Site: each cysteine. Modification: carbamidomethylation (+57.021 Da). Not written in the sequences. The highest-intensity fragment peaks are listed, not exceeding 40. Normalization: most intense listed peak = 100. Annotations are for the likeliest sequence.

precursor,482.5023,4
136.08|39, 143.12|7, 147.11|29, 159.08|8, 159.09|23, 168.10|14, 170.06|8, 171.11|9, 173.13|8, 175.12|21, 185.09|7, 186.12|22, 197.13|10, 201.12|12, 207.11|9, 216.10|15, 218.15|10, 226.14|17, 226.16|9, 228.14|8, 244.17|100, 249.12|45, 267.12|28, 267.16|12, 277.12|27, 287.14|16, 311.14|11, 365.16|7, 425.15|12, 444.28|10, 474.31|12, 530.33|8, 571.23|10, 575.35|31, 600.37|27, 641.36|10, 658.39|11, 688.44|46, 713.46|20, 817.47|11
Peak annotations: y2 244.17, y1 147.11, y6 600.37, W immonium 159.09, y7 713.46, int. ASG 216.10, y4 444.28, b5 571.23, y2-H2O 226.16
Top hit: DGFHNWNASGKLGVSLPK (confidence 90%)
PTMs: none
Elemental formula: C87H131N25O25
Calculated mass: 1925.9748 Da
Precursor error: +2.7 ppm
Bonds covered: 6 of 17
Protein match: Putative Vitamin B12 transporter BtuB (NITMOv2_1830, A0A0K2GBC1)
Protein positions: 227-244
Protein's organism: Nitrospira moscoviensis
Residues the ladder does not order: D1-N5, W6-K11, G13-V14, S15-L16

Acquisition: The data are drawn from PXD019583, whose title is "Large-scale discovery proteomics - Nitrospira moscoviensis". Sample source (organism): Nitrospira moscoviensis. Sample details: strain: M-1; genome: NZ_CP011801.1; material: cells; medium: NOB mineral salts medium with nitrite; setting: membrane bioreactor, steady state; extract: membrane protein fraction (DDM solubilised). Proteins were cut into peptides with trypsin. Analysis was carried out on Q Exactive.